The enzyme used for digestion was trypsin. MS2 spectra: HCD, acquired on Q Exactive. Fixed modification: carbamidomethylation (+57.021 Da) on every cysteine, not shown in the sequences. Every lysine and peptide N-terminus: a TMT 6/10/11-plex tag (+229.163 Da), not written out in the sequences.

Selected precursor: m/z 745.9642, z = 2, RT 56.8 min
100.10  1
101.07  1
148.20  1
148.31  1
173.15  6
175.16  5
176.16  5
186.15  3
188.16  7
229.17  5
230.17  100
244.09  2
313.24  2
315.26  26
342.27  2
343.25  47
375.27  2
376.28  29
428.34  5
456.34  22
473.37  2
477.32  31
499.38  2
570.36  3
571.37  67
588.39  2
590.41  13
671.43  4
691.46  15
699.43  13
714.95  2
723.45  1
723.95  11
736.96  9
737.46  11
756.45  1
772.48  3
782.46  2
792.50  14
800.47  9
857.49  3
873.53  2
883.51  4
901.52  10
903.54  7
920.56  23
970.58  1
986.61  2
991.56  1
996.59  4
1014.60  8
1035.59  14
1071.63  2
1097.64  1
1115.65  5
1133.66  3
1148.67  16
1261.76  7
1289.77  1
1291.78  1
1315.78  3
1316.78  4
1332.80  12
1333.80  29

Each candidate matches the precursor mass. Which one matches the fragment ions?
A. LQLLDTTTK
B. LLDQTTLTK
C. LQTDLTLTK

Answer: B

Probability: 0.99
Explained peaks: 376.28 [y1] | 477.32 [y2] | 590.41 [y3] | 691.46 [y4] | 792.50 [y5] | 920.56 [y6] | 1035.59 [y7] | 1148.67 [y8] | 343.25 [b1] | 456.34 [b2] | 571.37 [b3] | 699.43 [b4] | 800.47 [b5] | 901.52 [b6] | 1014.60 [b7] | 1115.65 [b8] | 903.54 [y6-NH3] | 782.46 [b5-H2O] | 883.51 [b6-H2O] | 996.59 [b7-H2O] | 1097.64 [b8-H2O] | 315.26 [a1] | 428.34 [a2] | 671.43 [a4] | 772.48 [a5] | 873.53 [a6] | 986.61 [a7] | 736.96 [parent-H2O²⁺] | 737.46 [parent-NH3²⁺] | 244.09 [internal DQ] | 101.07 [imm(Q)] | 230.17 [tag ion]